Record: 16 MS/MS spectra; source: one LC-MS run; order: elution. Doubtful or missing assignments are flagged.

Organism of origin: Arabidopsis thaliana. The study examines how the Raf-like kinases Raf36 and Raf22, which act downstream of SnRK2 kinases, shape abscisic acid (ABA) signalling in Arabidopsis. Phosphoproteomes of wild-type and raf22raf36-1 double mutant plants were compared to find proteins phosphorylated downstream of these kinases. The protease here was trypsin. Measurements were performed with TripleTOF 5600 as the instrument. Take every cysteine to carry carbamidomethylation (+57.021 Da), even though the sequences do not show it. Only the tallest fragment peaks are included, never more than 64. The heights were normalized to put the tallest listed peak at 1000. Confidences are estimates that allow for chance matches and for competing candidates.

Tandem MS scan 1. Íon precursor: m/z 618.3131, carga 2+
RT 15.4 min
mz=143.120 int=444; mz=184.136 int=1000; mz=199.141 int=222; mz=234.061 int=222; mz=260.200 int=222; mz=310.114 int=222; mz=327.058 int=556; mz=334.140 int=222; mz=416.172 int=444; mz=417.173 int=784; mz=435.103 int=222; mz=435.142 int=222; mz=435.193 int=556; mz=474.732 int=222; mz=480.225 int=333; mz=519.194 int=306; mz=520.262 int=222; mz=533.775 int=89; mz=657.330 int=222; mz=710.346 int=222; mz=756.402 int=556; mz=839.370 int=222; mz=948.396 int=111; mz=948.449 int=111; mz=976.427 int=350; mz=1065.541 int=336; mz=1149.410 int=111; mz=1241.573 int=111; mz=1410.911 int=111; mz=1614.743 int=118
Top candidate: GLDGHVMEHLK
Assignment confidence: 90%
Assignments:
260.200,y2
657.330,y5
756.402,y6
480.225,b5
839.370,b8
976.427,b9
143.120,a2
310.114,int DGH

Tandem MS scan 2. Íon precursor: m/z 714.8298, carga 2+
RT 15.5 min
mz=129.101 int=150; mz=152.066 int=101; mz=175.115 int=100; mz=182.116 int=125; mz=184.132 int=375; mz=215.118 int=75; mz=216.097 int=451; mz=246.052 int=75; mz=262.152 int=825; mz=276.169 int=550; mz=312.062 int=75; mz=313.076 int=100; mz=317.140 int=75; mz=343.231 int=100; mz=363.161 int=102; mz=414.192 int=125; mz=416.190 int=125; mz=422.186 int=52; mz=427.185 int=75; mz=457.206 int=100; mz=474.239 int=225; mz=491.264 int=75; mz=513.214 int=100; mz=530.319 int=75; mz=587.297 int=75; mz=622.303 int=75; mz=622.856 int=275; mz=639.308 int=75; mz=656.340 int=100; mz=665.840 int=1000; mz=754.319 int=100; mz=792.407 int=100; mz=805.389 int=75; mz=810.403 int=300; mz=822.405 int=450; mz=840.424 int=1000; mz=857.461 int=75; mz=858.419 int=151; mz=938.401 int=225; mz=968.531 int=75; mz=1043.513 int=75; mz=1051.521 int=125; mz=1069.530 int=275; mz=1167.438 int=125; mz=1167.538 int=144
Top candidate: SQFKPSS(+79.97)LPDSR
Assignment confidence: 90%
Not ruled out: SQFKPS(+79.97)SLPDSR [5%]
Localization is not certain.
Assignments (top candidate):
175.115,y1
262.152,y2
474.239,y4
754.319,y6
938.401,y8
216.097,b2
363.161,b3
491.264,b4
457.206,y4-NH3
656.340,y6-H3PO4
840.424,y8-H3PO4
968.531,y9-H3PO4
857.461,b8-H3PO4
1069.530,b10-H3PO4
665.840,prec-H3PO4^2
276.169,int FK

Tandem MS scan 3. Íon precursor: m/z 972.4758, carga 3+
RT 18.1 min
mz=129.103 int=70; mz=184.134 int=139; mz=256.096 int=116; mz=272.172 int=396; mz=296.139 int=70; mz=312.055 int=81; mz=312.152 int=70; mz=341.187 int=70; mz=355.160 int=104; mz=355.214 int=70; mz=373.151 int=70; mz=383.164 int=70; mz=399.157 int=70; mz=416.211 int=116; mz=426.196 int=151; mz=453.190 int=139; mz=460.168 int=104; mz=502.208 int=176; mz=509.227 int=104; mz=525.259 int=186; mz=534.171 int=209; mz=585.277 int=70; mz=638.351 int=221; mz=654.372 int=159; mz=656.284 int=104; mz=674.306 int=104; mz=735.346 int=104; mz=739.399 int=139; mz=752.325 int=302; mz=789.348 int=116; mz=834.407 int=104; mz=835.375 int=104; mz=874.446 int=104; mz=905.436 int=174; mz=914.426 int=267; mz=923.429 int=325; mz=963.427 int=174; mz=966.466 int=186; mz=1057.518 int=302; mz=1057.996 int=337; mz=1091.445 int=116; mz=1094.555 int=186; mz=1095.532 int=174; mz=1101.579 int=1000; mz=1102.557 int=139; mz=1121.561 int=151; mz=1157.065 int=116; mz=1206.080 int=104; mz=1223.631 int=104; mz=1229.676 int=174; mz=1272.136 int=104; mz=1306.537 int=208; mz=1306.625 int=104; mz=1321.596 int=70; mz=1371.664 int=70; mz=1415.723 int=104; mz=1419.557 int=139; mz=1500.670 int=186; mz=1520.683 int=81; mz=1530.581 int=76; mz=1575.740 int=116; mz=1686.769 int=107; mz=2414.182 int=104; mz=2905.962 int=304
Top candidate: DASVETAKPDAAASGEGEKPVAVTEAEGTK
Assignment confidence: 90%
Assignments:
735.346,y7
834.407,y8
1101.579,y11
1229.676,y12
1415.723,y14
1057.518,y22^2
1121.561,y23^2
1157.065,y24^2
2414.182,y25
1272.136,y26^2
502.208,b5
674.306,b7
1371.664,b15
1500.670,b16
1686.769,b18
1206.080,b25^2
129.103,y1-H2O
416.211,y4-H2O
256.096,b3-H2O
355.160,b4-H2O
656.284,b7-H2O
835.375,b18-NH3^2
966.466,prec-H2O^3
426.196,int PDAAA

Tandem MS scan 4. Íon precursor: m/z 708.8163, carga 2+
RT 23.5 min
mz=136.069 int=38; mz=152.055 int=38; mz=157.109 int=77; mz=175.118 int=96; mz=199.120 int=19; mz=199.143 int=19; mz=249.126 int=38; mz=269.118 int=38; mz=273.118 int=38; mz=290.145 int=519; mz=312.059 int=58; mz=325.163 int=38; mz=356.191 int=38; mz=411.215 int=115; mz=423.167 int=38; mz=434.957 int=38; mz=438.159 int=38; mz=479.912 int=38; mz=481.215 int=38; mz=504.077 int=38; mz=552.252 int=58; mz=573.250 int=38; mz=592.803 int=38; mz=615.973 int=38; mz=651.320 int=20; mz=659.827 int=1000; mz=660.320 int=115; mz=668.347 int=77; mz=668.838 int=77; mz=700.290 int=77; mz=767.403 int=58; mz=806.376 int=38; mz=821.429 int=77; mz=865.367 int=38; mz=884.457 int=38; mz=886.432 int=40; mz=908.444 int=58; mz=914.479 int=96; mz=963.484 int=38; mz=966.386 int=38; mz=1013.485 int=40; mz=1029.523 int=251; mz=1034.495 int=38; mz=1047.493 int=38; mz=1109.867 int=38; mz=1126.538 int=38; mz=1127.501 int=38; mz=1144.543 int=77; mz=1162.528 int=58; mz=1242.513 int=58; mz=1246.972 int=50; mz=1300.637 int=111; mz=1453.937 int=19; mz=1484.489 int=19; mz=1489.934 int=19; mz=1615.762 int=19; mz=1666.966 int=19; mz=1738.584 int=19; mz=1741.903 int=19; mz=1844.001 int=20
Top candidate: RQGS(+79.97)SGIVFDDR
Assignment confidence: 85%
Not ruled out: RQGSS(+79.97)GIVFDDR [15%]
Localization is not certain.
Assignments (top candidate):
175.118,y1
290.145,y2
552.252,y4
651.320,y5
821.429,y7
411.215,y7^2
908.444,y8
1127.501,b10
1242.513,b11
157.109,y1-H2O
273.118,y2-NH3
1034.495,y10-H3PO4
1162.528,y11-H3PO4
325.163,b3-NH3
668.347,b7-H3PO4
767.403,b8-H3PO4
914.479,b9-H3PO4
1029.523,b10-H3PO4
1144.543,b11-H3PO4
659.827,prec-H3PO4^2
700.290,prec-NH3^2
312.059,int GS(+79.97)S

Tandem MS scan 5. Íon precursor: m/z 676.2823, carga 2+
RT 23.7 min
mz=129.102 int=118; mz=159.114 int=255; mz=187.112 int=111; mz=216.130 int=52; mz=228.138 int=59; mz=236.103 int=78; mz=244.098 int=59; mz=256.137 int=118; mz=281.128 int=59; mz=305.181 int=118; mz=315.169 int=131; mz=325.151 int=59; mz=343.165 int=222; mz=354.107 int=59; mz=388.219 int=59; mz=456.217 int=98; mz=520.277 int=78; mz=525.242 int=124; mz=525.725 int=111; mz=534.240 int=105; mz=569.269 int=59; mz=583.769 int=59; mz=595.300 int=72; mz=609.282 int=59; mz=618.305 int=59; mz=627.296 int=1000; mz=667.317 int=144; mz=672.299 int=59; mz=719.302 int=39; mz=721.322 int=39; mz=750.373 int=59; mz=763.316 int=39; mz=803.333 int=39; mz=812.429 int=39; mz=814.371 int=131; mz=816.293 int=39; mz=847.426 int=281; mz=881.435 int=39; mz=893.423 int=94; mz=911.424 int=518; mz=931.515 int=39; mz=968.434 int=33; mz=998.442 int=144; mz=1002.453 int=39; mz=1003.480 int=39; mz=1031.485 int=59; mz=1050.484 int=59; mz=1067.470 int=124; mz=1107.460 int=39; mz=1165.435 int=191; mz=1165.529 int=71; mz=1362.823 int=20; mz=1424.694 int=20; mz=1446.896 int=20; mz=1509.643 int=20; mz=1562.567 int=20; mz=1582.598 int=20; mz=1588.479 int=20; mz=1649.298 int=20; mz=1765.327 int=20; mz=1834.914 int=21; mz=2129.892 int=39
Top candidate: SVS(+79.97)SPFM(+15.99)NTASK
Assignment confidence: 95%
Assignments:
305.181,y3
520.277,y5
667.317,y6
814.371,y7
911.424,y8
456.217,y8^2
998.442,y9
354.107,b3
129.102,y1-H2O
216.130,y2-H2O
388.219,y4-H2O
325.151,y6-H2O^2
750.373,y7-CH4SO
847.426,y8-CH4SO
893.423,y8-H2O
1067.470,y10-H3PO4
534.240,y10-H3PO4^2
583.769,y11-H3PO4^2
343.165,b4-H3PO4
1107.460,b11-H3PO4
159.114,a2
627.296,prec-H3PO4^2

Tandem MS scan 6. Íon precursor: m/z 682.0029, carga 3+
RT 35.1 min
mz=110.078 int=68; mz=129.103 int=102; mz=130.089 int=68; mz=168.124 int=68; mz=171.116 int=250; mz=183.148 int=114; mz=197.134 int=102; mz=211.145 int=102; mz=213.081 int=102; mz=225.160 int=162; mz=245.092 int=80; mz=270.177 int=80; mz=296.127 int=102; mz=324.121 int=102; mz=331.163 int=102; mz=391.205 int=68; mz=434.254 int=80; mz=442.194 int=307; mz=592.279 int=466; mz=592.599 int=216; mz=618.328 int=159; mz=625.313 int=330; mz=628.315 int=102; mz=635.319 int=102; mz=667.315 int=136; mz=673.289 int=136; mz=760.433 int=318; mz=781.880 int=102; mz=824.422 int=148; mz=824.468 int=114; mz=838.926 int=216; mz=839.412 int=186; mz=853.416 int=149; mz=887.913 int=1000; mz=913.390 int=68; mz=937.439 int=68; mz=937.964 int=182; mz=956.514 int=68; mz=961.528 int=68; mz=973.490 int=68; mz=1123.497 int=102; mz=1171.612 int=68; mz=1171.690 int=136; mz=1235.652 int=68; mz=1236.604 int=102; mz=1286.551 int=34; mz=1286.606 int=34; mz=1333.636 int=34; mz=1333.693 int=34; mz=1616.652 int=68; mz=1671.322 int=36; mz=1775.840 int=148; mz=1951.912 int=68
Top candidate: VAVPDTQPLS(+79.97)NPPRTPM(+15.99)K
Assignment confidence: 55%
Not ruled out: VAVPDTQPLSNPPRT(+79.97)PM(+15.99)K [35%]
Localization is not certain.
Assignments (top candidate):
391.205,y3
956.514,y8
1123.497,y9
1236.604,y10
1333.636,y11
667.315,y11^2
781.880,y13^2
887.913,y15^2
592.279,y15^3
937.439,y16^2
171.116,b2
270.177,b3
129.103,y1-H2O
130.089,y1-NH3
1235.652,y11-H3PO4
618.328,y11-H3PO4^2
635.319,y11-CH4SO^2
838.926,y15-H3PO4^2
442.194,int PDTQ

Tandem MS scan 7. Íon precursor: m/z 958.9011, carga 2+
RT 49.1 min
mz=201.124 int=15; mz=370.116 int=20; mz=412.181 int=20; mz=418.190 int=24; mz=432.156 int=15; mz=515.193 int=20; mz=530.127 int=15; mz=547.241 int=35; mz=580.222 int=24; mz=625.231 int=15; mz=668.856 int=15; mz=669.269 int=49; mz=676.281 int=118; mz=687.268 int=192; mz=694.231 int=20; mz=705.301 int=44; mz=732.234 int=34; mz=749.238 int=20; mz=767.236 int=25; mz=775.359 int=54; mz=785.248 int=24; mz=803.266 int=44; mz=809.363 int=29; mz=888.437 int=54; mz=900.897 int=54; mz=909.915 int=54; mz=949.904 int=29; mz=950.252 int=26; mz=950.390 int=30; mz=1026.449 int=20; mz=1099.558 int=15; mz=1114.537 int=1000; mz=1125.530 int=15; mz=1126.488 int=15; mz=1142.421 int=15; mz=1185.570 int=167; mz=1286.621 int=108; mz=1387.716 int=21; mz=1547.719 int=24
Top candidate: T(+79.97)TSCTTAPELVEENER
Assignment confidence: 40%
Not ruled out: TTS(+79.97)CTTAPELVEENER [30%]; TT(+79.97)SCTTAPELVEENER [25%]
Localization is not certain.
Assignments (top candidate):
547.241,y4
676.281,y5
775.359,y6
888.437,y7
1114.537,y9
1185.570,y10
1286.621,y11
1547.719,y13
530.127,b4
732.234,b6
803.266,b7
1142.421,b10
809.363,y14-NH3^2
432.156,b4-H3PO4
705.301,b7-H3PO4
785.248,b7-H2O
909.915,prec-H3PO4^2
949.904,prec-H2O^2
950.390,prec-NH3^2

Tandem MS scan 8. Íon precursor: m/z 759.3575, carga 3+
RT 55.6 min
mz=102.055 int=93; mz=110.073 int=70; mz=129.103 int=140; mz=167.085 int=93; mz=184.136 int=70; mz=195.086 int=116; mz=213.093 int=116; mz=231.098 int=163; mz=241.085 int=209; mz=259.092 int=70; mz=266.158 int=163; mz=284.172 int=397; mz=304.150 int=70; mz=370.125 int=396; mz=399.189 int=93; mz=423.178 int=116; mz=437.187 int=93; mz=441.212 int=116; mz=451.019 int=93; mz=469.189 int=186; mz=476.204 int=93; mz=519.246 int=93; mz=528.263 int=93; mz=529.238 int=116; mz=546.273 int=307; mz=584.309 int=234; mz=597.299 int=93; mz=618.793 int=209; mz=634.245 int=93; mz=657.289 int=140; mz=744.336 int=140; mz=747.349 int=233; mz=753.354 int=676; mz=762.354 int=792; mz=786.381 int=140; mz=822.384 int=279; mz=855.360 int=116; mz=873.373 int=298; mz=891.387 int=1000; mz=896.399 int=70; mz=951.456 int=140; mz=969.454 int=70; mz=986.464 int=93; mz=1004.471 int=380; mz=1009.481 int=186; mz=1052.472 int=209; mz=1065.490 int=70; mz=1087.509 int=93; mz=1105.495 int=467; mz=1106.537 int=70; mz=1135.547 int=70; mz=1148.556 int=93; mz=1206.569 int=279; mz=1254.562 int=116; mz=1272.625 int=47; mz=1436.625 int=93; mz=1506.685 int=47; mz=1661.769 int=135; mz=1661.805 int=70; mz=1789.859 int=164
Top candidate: EEEVKPQETTTLESEFDHK
Assignment confidence: 99%
Assignments:
284.172,y2
546.273,y4
762.354,y6
891.387,y7
1004.471,y8
1206.569,y10
1661.769,y14
1789.859,y15
1009.481,y17^2
259.092,b2
969.454,b8
1065.490,b18^2
129.103,y1-H2O
528.263,y4-H2O
529.238,y4-NH3
657.289,y5-H2O
744.336,y6-H2O
873.373,y7-H2O
437.187,y7-H2O^2
986.464,y8-H2O
1087.509,y9-H2O
241.085,b2-H2O
370.125,b3-H2O
469.189,b4-H2O
597.299,b5-H2O
951.456,b8-H2O
102.055,a1
231.098,a2
753.354,prec-H2O^3
304.150,int TTT
110.073,imm H

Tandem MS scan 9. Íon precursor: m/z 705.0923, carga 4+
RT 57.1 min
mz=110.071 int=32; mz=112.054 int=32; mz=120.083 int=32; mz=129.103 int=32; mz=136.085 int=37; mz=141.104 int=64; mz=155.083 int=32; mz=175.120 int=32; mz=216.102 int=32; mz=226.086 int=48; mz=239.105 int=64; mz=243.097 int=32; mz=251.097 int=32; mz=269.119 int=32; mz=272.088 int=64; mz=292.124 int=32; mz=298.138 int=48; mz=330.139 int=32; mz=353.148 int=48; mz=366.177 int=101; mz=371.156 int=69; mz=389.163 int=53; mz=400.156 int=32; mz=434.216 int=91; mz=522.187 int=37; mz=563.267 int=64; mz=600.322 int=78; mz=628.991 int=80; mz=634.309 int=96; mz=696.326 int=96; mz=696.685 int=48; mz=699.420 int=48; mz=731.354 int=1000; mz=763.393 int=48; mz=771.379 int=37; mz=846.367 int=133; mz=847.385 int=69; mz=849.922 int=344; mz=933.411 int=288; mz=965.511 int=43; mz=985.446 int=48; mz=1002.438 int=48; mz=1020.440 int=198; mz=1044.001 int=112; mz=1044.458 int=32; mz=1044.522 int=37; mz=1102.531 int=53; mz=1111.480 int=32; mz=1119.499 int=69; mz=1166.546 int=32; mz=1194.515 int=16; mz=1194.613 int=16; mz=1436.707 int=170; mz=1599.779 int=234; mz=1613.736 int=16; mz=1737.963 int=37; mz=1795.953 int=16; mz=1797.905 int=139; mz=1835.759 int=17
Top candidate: KKEEAIEHLGADDYVVSSDPAEMQR
Assignment confidence: 99%
Assignments:
175.120,y1
434.216,y3
563.267,y4
634.309,y5
731.354,y6
366.177,y6^2
846.367,y7
933.411,y8
1020.440,y9
1119.499,y10
129.103,b2^2
965.511,b8
1436.707,b13
1599.779,b14
849.922,b15^2
1797.905,b16
628.991,b17^3
1044.001,b19^2
696.326,b19^3
1002.438,y9-H2O
298.138,int PAE
371.156,int SDPA
110.071,imm H

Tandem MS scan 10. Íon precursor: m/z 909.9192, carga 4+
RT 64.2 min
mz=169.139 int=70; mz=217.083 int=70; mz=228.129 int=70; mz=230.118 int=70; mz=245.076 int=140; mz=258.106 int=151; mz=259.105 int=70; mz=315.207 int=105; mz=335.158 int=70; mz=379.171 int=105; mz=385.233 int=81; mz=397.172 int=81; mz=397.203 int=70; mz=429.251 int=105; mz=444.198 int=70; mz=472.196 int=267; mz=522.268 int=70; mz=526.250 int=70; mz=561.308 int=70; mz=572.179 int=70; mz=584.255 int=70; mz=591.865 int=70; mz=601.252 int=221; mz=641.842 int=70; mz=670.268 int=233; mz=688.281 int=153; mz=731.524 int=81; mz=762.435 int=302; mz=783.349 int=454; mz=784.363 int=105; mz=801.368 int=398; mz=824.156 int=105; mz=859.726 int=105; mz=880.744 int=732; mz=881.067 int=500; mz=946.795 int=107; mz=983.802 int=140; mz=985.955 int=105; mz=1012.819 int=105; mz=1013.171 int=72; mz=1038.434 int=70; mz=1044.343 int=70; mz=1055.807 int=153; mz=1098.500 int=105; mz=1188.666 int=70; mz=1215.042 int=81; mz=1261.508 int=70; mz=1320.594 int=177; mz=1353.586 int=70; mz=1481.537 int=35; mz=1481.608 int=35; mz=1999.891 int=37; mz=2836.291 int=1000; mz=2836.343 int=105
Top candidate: DEVQESIPVPDEQEASEDHDEVM(+15.99)LHPVHNPAK
Assignment confidence: 90%
Assignments:
315.207,y3
429.251,y4
762.435,y7
985.955,y17^2
1320.594,y23^2
880.744,y23^3
2836.291,y25
983.802,y26^3
1012.819,y27^3
1055.807,y28^3
1098.500,y29^3
245.076,b2
472.196,b4
601.252,b5
688.281,b6
801.368,b7
670.268,b6-H2O
783.349,b7-H2O
217.083,a2

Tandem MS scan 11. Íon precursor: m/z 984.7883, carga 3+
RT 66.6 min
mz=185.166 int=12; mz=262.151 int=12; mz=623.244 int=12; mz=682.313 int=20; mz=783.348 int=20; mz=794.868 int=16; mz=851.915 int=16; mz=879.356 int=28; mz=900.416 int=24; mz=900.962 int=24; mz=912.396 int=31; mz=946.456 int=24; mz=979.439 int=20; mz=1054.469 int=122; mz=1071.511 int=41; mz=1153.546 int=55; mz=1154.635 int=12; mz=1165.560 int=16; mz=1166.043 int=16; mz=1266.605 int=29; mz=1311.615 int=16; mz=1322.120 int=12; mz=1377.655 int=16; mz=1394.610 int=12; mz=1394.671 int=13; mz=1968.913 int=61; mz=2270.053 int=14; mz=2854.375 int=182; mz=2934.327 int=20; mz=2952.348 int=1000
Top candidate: IVS(+79.97)ENSTPVHHNYQIVAAETYEQDK
Assignment confidence: 45%
Not ruled out: LVS(+79.97)ENSTPVHHNYQIVAAETYEQDK [45%]
The I/L forms fit the peaks equally well.
Assignments (top candidate):
682.313,y5
783.348,y6
912.396,y7
1054.469,y9
1153.546,y10
1266.605,y11
1394.671,y12
1071.511,y18^2
1165.560,y20^2
623.244,b5
900.416,b15^2
1377.655,y12-NH3
794.868,b14-H3PO4^2
900.962,b16-H3PO4^2
1394.610,b24-H2O^2
185.166,a2
2952.348,prec

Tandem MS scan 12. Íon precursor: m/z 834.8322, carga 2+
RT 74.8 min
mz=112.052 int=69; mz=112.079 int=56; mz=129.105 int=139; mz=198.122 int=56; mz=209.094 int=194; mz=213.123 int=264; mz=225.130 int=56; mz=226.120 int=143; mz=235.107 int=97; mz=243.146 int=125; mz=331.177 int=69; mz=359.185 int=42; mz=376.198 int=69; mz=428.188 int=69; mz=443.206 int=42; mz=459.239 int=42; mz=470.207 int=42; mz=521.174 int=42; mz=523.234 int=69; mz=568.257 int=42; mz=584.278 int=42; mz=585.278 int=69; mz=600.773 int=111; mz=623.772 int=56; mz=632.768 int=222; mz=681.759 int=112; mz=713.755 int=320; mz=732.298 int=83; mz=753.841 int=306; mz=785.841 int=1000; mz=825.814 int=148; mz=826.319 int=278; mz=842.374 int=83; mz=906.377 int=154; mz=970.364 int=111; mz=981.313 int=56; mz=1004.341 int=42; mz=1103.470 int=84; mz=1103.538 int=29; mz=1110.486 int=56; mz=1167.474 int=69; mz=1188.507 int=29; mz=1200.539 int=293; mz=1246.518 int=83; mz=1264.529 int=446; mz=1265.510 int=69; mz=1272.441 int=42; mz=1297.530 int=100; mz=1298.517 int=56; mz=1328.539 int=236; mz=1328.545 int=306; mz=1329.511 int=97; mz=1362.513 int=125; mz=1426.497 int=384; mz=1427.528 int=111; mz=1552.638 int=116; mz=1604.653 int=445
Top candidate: NKPGGFSSM(+15.99)GS(+79.97)M(+15.99)GSGR
Assignment confidence: 60%
Not ruled out: NKPGGFSS(+79.97)M(+15.99)GSM(+15.99)GSGR [20%]; NKPGGFS(+79.97)SM(+15.99)GSM(+15.99)GSGR [5%]
Localization is not certain.
Assignments (top candidate):
376.198,y4
523.234,y5
981.313,y9
1272.441,y12
1426.497,y14
713.755,y14^2
243.146,b2
970.364,y10-H3PO4
1328.539,y14-H3PO4
1362.513,y14-CH4SO
681.759,y14-CH4SO^2
226.120,b2-NH3
584.278,b6-NH3
785.841,prec-H3PO4^2
825.814,prec-H2O^2
826.319,prec-NH3^2

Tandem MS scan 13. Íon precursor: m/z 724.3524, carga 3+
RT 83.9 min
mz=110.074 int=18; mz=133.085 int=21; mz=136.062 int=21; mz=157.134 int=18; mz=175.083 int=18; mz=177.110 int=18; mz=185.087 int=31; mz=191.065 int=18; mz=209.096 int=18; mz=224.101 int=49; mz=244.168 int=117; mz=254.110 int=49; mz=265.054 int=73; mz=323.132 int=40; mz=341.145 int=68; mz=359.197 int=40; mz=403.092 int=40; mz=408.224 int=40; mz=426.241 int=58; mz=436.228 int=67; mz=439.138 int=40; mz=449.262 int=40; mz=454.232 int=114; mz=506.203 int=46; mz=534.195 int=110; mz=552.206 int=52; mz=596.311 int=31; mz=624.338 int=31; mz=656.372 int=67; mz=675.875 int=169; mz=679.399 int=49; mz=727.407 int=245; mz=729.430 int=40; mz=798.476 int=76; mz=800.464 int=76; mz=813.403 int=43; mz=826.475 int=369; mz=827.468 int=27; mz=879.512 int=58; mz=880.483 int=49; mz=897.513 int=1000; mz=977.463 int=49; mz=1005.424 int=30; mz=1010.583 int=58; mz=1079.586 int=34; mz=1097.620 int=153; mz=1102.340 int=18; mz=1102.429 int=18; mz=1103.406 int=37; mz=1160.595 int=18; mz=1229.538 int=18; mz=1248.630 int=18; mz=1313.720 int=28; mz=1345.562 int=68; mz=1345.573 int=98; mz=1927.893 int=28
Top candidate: GRLELSAVPSSYSS(+79.97)GQLDPK
Assignment confidence: 30%
Not ruled out: GRLELSAVPSSYS(+79.97)SGQLDPK [30%]; GRLELSAVPSSY(+79.97)SSGQLDPK [15%]; GRLELSAVPS(+79.97)SYSSGQLDPK [5%]; none of these [20%]
Localization is not certain.
Assignments (top candidate):
244.168,y2
359.197,y3
1345.562,y12
656.372,b6
727.407,b7
826.475,b8
1927.893,b18
813.403,y8-H3PO4
1079.586,b11-H2O
454.232,int QLDP

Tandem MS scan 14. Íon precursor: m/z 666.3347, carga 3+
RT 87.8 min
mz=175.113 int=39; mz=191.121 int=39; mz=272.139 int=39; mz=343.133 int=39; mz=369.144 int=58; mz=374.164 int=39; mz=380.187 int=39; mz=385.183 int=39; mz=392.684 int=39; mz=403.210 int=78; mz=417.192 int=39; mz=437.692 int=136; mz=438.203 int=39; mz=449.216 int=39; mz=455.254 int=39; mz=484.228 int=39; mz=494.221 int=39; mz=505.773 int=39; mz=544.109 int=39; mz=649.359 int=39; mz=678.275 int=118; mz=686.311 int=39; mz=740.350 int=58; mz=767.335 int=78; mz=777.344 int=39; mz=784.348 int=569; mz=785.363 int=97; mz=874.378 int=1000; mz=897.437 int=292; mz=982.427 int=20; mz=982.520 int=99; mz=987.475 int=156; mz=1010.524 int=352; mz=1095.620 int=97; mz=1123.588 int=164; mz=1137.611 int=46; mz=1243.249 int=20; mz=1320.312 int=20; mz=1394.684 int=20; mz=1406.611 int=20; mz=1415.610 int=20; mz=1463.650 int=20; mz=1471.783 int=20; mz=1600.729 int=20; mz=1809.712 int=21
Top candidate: RDQTPADLIIPVCDGGNR
Assignment confidence: 90%
Assignments:
403.210,y4
678.275,y6
777.344,y7
874.378,y8
437.692,y8^2
987.475,y9
272.139,b2
784.348,b7
392.684,b7^2
897.437,b8
449.216,b8^2
1010.524,b9
505.773,b9^2
1123.588,b10
767.335,b7-NH3
1095.620,a10

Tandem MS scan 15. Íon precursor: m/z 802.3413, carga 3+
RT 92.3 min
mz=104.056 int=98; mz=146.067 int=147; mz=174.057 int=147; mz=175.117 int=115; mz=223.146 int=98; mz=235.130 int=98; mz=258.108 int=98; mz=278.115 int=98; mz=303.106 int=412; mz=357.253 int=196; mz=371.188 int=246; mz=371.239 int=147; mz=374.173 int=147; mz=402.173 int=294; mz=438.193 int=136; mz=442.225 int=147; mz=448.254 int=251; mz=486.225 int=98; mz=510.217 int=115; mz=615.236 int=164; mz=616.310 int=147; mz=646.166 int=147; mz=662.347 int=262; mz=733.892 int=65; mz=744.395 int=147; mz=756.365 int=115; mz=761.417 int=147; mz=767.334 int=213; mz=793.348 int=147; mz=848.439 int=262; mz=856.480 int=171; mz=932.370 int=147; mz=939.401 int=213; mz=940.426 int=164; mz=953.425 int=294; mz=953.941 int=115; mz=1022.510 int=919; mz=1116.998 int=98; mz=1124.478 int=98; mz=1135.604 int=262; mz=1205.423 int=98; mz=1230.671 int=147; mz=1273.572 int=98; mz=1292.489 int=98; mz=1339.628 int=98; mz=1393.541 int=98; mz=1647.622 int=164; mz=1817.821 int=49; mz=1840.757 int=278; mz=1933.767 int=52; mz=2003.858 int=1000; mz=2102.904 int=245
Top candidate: (+42.01)-MEVYNDDTEMRS(+79.97)PETQPIK
Assignment confidence: 55%
Not ruled out: (+42.01)-MEVYNDDTEMRSPET(+79.97)QPIK [20%]; (+42.01)-MEVY(+79.97)NDDTEMRSPETQPIK [10%]; none of these [15%]
Localization is not certain.
Assignments (top candidate):
357.253,y3
1840.757,y15
2003.858,y16
2102.904,y17
174.057,b1
303.106,b2
402.173,b3
953.425,y16-H3PO4^2
146.067,a1
374.173,a3
104.056,imm M

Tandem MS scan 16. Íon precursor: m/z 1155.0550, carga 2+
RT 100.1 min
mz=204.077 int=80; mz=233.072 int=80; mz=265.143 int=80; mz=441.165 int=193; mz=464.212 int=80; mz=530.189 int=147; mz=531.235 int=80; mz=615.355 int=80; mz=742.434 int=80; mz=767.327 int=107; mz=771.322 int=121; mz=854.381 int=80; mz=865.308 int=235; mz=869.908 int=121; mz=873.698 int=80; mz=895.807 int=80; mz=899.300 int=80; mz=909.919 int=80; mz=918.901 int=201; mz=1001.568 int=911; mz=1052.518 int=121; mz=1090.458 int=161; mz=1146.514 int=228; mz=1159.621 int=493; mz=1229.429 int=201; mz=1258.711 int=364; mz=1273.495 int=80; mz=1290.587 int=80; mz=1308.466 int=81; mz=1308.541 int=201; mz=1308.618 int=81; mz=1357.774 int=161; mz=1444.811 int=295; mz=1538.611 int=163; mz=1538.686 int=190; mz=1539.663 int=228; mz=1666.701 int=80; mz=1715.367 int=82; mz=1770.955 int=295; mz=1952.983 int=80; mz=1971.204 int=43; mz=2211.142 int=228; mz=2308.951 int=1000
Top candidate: DNQT(+79.97)PTQSVVSAPTSTLQNLK
Assignment confidence: 90%
Assignments:
1001.568,y9
1159.621,y11
1258.711,y12
1357.774,y13
1444.811,y14
1770.955,y17
865.308,b7
1308.541,b12
441.165,b4-H3PO4
767.327,b7-H3PO4
1052.518,b10-H3PO4